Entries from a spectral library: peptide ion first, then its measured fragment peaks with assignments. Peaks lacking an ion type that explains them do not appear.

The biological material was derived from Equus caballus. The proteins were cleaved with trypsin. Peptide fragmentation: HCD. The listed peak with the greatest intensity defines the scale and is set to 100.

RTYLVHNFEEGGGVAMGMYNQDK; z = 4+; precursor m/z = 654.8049
(262.140 7) = y2
(278.113 7) = int YN
(372.187 10) = y3-H2O
(373.172 12) = y3-NH3
(385.719 12) = b6++
(390.199 7) = y3
(442.741 29) = b7++
(504.242 22) = y4
(516.275 17) = b8++
(534.305 10) = b4
(580.796 30) = b9++
(605.378 11) = a5
(633.372 33) = b5
(645.318 24) = b10++
(667.305 33) = y5
(673.828 14) = b11++
(702.339 30) = b12++
(721.847 7) = b13-H2O++
(722.343 13) = b13-NH3++
(730.850 100) = b13++
(770.431 23) = b6
(780.385 17) = b14++
(798.347 12) = y6
(815.902 10) = b15++
(855.367 58) = y7
(884.475 11) = b7
(986.408 15) = y8
(1057.440 7) = y9
Confidence: confident

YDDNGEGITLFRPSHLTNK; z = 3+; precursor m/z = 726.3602
(143.118 33) = int GI-CO
(147.113 78) = y1
(171.113 29) = int GI
(185.093 16) = int PS
(187.071 18) = int GE
(215.138 18) = int IT
(230.078 37) = int DN
(244.130 16) = y2-NH3
(251.103 100) = a2
(261.157 63) = y2
(279.098 73) = b2
(362.203 82) = y3
(394.126 29) = b3
(475.286 17) = y4
(742.423 40) = y13++
(796.428 39) = y7
(835.453 39) = y15++
(1099.600 39) = y9
(1212.688 34) = y10
(1313.738 70) = y11
Confidence: confident